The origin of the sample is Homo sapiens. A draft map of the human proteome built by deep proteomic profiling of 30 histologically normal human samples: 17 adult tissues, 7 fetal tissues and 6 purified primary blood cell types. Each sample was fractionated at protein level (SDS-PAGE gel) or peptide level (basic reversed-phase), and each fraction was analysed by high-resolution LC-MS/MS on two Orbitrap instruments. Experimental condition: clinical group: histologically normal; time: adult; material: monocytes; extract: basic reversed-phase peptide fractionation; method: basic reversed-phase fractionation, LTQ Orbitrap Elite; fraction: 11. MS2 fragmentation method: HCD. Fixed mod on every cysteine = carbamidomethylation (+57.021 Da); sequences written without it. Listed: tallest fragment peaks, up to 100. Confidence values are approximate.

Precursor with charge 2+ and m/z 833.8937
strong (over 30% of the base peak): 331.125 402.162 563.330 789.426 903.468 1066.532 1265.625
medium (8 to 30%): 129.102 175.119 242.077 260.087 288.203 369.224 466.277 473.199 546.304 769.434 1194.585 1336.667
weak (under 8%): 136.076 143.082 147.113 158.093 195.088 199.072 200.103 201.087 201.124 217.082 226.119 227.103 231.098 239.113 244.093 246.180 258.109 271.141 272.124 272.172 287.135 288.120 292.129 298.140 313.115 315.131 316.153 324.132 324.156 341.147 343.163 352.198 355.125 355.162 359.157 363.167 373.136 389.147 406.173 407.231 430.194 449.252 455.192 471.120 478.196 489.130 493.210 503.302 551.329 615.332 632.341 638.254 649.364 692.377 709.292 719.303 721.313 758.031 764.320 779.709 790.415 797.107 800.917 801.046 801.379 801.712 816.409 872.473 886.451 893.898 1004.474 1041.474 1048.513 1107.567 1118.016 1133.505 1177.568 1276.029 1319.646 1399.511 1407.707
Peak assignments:
175.12	y1
272.17	y2
369.22	y3
466.28	y4
563.33	y5
692.38	y6
789.43	y7
903.47	y8
1066.53	y9
1194.59	y10
1265.63	y11
1336.67	y12
1407.71	y13
260.09	b2
331.13	b3
402.16	b4
473.20	b5
764.32	b7
158.09	y1-NH3
352.20	y3-NH3
449.25	y4-NH3
546.30	y5-NH3
1048.51	y9-H2O
1177.57	y10-NH3
1319.65	y12-NH3
242.08	b2-H2O
313.12	b3-H2O
455.19	b5-H2O
143.08	int(AA)
200.10	int(AQ)
201.09	int(EA)
227.10	int(PE)
271.14	int(AAQ)
272.12	int(EAA)
292.13	int(QY)
324.16	int(PEP)
341.15	int(NPE)
343.16	int(EAAA)
363.17	int(AQY)
406.17	int(QYN)
136.08	immonium Y
Leading candidate: (+43.01)-SEAAAQYNPEPPPPR
Certainty: 0.99
Molecular formula: C72H107N21O25 | Calculated monoisotopic mass: 1665.7747 Da | Mass error: -1.1 ppm | Cleavages seen: 13 of 14 | Neutral mass: 1665.773 Da